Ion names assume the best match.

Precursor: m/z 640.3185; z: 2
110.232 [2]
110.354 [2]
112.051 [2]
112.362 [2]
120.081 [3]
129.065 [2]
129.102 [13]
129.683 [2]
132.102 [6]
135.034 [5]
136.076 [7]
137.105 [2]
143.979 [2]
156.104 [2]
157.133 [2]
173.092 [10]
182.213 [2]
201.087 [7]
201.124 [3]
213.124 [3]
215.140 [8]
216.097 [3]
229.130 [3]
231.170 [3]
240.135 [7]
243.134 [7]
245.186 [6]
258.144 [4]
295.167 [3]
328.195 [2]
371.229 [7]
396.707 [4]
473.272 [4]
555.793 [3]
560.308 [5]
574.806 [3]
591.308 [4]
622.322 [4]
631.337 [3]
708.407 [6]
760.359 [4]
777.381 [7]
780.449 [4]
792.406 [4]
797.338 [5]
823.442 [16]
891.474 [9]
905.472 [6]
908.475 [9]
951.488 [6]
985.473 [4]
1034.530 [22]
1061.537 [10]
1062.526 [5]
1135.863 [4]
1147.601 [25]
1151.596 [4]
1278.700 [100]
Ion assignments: [(132.102, "y1"), (136.076, "Y immonium"), (173.092, "a2"), (201.087, "b2"), (295.167, "y2"), (708.407, "y6"), (951.488, "y8"), (985.473, "b9"), (1061.537, "y9-H2O"), (1062.526, "y9-NH3")]
Sequence: AEQQDSGRLYL (prob. 98%)
Modified residues: none
Theoretical neutral mass: 1278.6204 Da
Error: +1.6 ppm
Intensity explained: 16%
Bond coverage: 5 of 10
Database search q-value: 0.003
From protein: Cell cycle and apoptosis regulator protein 2 (CCAR2, Q8N163)
Location: 819-829
Organism: Homo sapiens
Probable second peptide in the scan: KEIYNEKELL, 2+, precursor 639.85. Ions: y2 245.186, b2 258.144, b3 371.229, b6 777.381, b7 905.472, y7 908.475, b9 1147.601

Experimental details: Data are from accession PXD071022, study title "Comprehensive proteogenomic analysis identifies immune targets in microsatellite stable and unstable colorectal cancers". The sample is from Homo sapiens. Sample conditions: material: primary tumor tissue (colon); clinical group: colorectal adenocarcinoma; extract: HLA class I peptides (W6/32 immunoprecipitation). The analysis was done without digesting the sample with a protease. MS instrument: Orbitrap Ascend.